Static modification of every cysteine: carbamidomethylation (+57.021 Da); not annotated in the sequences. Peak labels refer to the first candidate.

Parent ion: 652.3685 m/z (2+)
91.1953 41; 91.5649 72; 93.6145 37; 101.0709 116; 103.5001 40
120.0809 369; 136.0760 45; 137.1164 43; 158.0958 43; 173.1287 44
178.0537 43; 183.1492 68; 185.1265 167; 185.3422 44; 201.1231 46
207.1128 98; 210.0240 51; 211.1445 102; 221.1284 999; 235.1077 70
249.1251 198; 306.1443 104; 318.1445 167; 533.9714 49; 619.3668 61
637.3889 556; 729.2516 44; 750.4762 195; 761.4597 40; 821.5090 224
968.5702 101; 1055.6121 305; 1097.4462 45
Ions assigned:
221.1284	a2
637.3889	y5
120.0809	imm. F
1055.6121	y9
821.5090	y7
249.1251	b2
750.4762	y6
318.1445	b3-H2O
185.1265	y1
306.1443	SFA internal
211.1445	IP internal
968.5702	y8
207.1128	FS-CO internal
235.1077	FS internal
183.1492	IP-CO internal
Candidate peptides: {"TFSFAIPLIER[Label:13C(6)15N(4)]": 0.99}
Mass error: +1.0 ppm
Matched intensity: 80%
Backbone bonds with an ion: 6 of 10
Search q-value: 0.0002
Source protein: ATP-dependent RNA helicase DDX50 (DDX50, Q9BQ39)
Protein positions: 188-198
Taxon: Homo sapiens
Precursor neutral mass: 1302.722 Da

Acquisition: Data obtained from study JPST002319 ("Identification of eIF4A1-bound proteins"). Species sampled: Homo sapiens. The sample: strain: HEK293; material: cells; extract: streptavidin pulldown; silac mix: light naive cells vs heavy SBP-tagged eIF4A1-expressing cells. Cleavage enzyme: trypsin. Instrument: Q Exactive.